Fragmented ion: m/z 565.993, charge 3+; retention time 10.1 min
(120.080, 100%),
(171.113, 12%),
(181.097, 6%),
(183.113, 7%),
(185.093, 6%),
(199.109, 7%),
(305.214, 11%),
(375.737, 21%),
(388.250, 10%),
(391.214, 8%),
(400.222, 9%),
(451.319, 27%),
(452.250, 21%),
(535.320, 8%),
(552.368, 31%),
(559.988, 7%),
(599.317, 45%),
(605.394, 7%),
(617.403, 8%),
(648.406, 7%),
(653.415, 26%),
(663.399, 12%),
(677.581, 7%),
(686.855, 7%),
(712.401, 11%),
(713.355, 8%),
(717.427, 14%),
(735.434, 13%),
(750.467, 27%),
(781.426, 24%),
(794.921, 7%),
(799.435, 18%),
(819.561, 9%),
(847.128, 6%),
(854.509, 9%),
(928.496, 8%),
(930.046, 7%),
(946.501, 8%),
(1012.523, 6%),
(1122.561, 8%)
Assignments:
451.319 y1+ +K(+304.21)
552.368 y2+ +T
653.415 y3+ +T
750.467 y4+ +P
375.737 y4++
452.250 b1+ +(+304.21)-M(+15.99)
599.317 b2+ +F
712.401 b3+ +L
799.435 b4+ +S
946.501 b5+ +F
535.320 b2-CH4SO+
648.406 b3-CH4SO+
735.434 b4-CH4SO+
781.426 b4-H2O+
928.496 b5-H2O+
559.988 precursor-H2O+++
171.113 int(PT-CO)
181.097 int(PT-H2O)
199.109 int(PT)
120.080 Imm-F
305.214 whole tag
Suggested sequence: (+304.21)-M(+15.99)FLSFPTTK(+304.21)
Posterior probability: 0.99
Modifications: a TMTpro tag on the N-terminus, oxidation on M1 and a TMTpro tag on K9
Chemical formula: C67[13C]14H128N12[15N]4O20S
Calculated mass: 1694.9563 Da
Explained intensity: 74%
Backbone bonds with an ion: 8 of 8

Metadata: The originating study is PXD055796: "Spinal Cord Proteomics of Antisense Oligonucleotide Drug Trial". The specimen is from Homo sapiens. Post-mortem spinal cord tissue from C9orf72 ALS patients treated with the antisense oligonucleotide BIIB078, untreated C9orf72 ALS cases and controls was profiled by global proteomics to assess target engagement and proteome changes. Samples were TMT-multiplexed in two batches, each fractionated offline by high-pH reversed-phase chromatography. Sample details: run type: fraction series; material: spinal cord tissue; extract: high-pH reversed-phase peptide fraction; fraction: 62. For digestion, trypsin was used. Instrument and fragmentation method: Orbitrap Astral, HCD.